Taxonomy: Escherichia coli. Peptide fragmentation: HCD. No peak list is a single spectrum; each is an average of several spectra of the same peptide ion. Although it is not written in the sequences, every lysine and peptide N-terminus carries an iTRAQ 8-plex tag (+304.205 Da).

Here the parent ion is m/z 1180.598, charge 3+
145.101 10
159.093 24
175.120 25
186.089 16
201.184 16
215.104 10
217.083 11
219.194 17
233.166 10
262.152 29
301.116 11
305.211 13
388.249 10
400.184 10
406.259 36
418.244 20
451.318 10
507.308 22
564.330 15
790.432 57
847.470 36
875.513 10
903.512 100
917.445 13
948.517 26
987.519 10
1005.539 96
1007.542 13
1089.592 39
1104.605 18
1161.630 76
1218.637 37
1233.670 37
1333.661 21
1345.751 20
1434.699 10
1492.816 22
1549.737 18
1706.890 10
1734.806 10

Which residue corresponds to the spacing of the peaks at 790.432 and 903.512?
The step is 113.080; leucine or isoleucine (L/I) has residue mass 113.084 and matches it.

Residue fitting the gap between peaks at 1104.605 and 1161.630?
Delta = 57.025; match: glycine (G) (residue mass 57.021).

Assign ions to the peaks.
159.093,immonium W
175.120,y1
186.089,internal-GQ
215.104,internal-VD
217.083,internal-DT
262.152,y2
301.116,internal-DGQ
305.211,tag ion
400.184,internal-DGQV
406.259,b1
418.244,y4
507.308,b2
564.330,b3
790.432,b5
847.470,y9
875.513,a6
903.512,b6
948.517,y10
987.519,y11-H2O
1005.539,y11
1089.592,b7
1104.605,y12
1161.630,y13
1218.637,b8
1333.661,b9
1345.751,y15
1434.699,b10
1492.816,y16
1549.737,b11
1706.890,y18
1734.806,b13

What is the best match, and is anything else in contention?
TTGPEIWEDTDGQVDVFIAGVGTGGTLTGVSR (99%)

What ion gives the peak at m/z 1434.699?
m/z 1434.699 = b10; the first 10 residues (TTGPEIWEDT), charge 1+.